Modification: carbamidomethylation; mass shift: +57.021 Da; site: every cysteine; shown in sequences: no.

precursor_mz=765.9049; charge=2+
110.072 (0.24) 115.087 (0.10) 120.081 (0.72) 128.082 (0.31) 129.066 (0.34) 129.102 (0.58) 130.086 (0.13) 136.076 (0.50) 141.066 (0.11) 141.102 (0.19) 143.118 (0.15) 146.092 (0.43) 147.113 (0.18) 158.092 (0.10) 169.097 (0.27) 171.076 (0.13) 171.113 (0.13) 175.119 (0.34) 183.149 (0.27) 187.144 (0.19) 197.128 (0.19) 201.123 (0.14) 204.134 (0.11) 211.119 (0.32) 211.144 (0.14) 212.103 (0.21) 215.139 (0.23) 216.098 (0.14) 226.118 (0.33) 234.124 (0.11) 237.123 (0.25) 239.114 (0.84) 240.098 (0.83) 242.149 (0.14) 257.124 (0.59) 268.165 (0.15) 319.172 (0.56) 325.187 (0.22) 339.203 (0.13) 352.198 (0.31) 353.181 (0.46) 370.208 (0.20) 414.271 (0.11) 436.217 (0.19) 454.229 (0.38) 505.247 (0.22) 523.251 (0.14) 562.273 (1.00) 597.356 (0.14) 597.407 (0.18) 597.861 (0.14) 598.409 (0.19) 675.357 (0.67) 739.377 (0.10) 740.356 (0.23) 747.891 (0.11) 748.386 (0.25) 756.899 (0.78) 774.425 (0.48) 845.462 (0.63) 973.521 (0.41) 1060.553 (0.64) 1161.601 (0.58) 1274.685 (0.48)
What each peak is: 175.119 [y(1)+]; 319.172 [y(3)+]; 505.247 [y(4)+]; 562.273 [y(5)+]; 675.357 [y(6)+]; 774.425 [y(7)+]; 845.462 [y(8)+]; 973.521 [y(9)+]; 1060.553 [y(10)+]; 1161.601 [y(11)+]; 1274.685 [y(12)+]; 257.124 [b(2)+]; 370.208 [b(3)+]; 158.092 [y(1)-NH3+]; 239.114 [b(2)-H2O+]; 240.098 [b(2)-NH3+]; 352.198 [b(3)-H2O+]; 353.181 [b(3)-NH3+]; 454.229 [b(4)-NH3+]; 739.377 [b(7)-H2O+]; 740.356 [b(7)-NH3+]; 756.899 [p-H2O++]; 143.118 [internal AV-CO]; 171.113 [internal AV]; 187.144 [internal LT-CO]; 197.128 [internal LT-H2O]; 215.139 [internal LT]; 216.098 [internal SQ]; 242.149 [internal QL]
Peptide candidates: {"QQLTSQAVIGWGSR": "almost certain, 99%"}
PTMs: none; Precursor error: +0.1 ppm; Source protein: Exported protein (VSAL_I0883, B6EHY9); Location: 831-844; Species: Aliivibrio salmonicida; Precursor neutral mass: 1529.795 Da; Stretches of unproven order: G12-S13

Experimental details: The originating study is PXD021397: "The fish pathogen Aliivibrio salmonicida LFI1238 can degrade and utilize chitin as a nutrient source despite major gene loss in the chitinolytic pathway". Sample from Aliivibrio salmonicida LFI1238. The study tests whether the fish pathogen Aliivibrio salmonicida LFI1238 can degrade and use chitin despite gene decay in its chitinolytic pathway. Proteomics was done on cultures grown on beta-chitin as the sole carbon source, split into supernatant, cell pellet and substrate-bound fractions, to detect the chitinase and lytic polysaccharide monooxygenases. Experimental condition: strain: LFI1238; medium: minimal medium with 1% beta-chitin as sole carbon source; time: mid-exponential phase. Cleavage enzyme: trypsin. Spectra were recorded on Q Exactive using HCD fragmentation.